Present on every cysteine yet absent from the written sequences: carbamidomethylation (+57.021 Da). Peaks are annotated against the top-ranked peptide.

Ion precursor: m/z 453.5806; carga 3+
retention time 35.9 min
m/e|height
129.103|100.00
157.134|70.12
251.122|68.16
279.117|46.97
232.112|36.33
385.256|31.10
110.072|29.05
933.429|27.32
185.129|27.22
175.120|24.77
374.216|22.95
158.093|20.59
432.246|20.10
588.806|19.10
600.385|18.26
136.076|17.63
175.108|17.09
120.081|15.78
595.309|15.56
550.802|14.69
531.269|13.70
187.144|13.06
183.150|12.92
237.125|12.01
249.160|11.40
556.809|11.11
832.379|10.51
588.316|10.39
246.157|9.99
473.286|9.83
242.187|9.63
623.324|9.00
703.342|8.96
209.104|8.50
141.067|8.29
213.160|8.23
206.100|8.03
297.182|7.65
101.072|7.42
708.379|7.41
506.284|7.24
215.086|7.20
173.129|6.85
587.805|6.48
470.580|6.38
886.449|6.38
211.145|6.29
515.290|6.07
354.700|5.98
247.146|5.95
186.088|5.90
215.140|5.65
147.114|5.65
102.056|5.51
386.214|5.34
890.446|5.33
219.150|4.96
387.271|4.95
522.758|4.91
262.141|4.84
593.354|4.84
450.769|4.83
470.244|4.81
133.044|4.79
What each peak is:
| m/z | ion |
|---|---|
| 157.13 | a2+ |
| 933.43 | y8+ |
| 185.13 | b2+ |
| 175.12 | y1+ |
| 374.22 | y3+ |
| 158.09 | y1-NH3+ |
| 531.27 | y9++ |
| 832.38 | y7+ |
| 588.32 | y5+ |
| 246.16 | y2+ |
| 473.29 | y4+ |
| 623.32 | y11++ |
| 703.34 | y6+ |
| 101.07 | imm. Q |
| 587.81 | y10++ |
| 886.45 | b8+ |
| 102.06 | imm. E |
| 386.21 | b7++ |
| 522.76 | y9-NH3++ |
Candidate peptides:
* LALKTEDDVQAR: 99%
Mods: none; Formula: C57H99N17O21; Monoisotopic mass: 1357.7201 Da; Precursor error: -0.1 ppm; Intensity explained: 31%; Bond coverage: 11 of 11; Protein: GYF domain-containing protein (AXG93_1231s1160, A0A176VRI1); Residues: 158-169; Observed mass: 1357.720 Da; Residues whose order the peaks leave open: none

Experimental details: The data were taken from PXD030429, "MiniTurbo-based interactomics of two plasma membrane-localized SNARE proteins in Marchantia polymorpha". The sample was sourced from Marchantia polymorpha. The enzyme used for digestion was trypsin. Setup: Q Exactive, HCD.